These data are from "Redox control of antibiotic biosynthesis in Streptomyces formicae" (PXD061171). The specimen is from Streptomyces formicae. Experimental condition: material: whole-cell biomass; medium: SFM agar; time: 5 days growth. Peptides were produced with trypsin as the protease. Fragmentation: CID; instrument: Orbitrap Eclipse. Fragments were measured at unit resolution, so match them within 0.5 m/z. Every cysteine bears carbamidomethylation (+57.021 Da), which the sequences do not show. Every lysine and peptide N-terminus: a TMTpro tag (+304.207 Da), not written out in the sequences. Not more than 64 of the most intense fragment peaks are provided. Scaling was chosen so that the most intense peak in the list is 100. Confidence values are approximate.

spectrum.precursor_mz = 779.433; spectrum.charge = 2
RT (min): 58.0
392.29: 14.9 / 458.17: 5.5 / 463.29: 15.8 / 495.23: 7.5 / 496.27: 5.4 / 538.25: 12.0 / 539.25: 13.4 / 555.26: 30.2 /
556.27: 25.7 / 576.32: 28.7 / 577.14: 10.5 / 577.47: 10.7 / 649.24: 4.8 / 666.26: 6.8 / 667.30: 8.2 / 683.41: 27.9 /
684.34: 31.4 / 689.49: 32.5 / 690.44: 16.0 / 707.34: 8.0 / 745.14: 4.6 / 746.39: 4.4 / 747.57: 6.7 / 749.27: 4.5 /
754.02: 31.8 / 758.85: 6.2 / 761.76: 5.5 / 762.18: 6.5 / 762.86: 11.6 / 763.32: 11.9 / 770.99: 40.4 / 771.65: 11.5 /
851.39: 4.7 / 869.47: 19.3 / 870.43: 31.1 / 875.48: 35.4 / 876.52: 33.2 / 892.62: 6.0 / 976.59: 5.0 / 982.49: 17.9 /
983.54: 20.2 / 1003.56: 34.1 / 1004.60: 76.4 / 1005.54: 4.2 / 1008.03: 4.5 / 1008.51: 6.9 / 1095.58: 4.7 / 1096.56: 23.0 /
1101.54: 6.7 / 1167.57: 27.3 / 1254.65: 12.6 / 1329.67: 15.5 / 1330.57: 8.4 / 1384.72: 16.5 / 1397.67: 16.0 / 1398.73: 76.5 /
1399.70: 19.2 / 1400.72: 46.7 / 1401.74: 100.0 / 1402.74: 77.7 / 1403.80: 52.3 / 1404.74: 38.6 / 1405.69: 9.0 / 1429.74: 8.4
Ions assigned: 875.48 -> b6 | 1003.56 -> b7 | 689.49 -> b4 | 555.26 -> y5 | 576.32 -> b3 | 683.41 -> y6 | 869.47 -> y8 | 982.49 -> y9 | 690.44 -> b4 iso1 | 463.29 -> b2 | 392.29 -> b1 | 539.25 -> y10-18^2+ | 1254.65 -> b10 | 538.25 -> y5-17 | 577.14 -> b3 iso1 | 666.26 -> y6-17 | 458.17 -> y4 | 851.39 -> y8-18 | 1095.58 -> y10
Plausible peptides:
#1 SALLGEQPPGER (0.99)
Elemental formula: C61[13C]7H113N17[15N]2O22; Theoretical neutral mass: 1556.8483 Da; Bond coverage: 8 of 11; Neutral mass: 1556.851 Da